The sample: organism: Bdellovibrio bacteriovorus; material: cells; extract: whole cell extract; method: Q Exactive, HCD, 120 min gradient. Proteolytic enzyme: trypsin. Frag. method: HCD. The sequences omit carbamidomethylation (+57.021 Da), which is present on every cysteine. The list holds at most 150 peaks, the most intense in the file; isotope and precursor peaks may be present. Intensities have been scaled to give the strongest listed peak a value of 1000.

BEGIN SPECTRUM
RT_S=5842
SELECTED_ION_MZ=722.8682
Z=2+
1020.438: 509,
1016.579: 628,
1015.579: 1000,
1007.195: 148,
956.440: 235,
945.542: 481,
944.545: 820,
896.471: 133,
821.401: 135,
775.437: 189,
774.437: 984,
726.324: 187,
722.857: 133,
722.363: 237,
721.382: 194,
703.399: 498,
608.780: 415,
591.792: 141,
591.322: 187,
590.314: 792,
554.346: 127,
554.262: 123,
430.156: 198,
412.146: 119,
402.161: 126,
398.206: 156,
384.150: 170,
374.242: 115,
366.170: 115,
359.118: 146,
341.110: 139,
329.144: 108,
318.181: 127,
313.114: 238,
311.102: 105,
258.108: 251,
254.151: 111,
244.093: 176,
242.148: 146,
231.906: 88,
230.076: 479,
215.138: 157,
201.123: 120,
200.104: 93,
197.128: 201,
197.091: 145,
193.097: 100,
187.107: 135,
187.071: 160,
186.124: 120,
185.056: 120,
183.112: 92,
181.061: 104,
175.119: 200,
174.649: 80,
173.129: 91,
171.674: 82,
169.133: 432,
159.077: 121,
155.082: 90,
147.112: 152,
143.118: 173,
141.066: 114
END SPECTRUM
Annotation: 147.11 (y1 +K) | 374.24 (y3 +NL) | 590.31 (y5 +SE) | 703.40 (y6 +I) | 774.44 (y7 +A) | 944.55 (y9 +GL) | 1015.58 (y10 +A) | 244.09 (b3 +AGD) | 359.12 (b4 +D) | 430.16 (b5 +A) | 341.11 (b4-H2O) | 412.15 (b5-H2O) | 402.16 (a5) | 159.08 (DA-CO internal) | 173.13 (IS-CO internal) | 183.11 (IS-H2O internal) | 187.07 (DA internal) | 200.10 (AAG internal) | 201.12 (IS internal) | 242.15 (AGL internal) | 258.11 (DAA internal) | 591.32 (y5 isotope) | 775.44 (y7 isotope) | 945.54 (y9 isotope) | 1016.58 (y10 isotope)
Suggested sequence: AGDDAAGLAISENLK - 0.99
Modifications: none
Intensity explained: 54%
Bond coverage: 9 of 14
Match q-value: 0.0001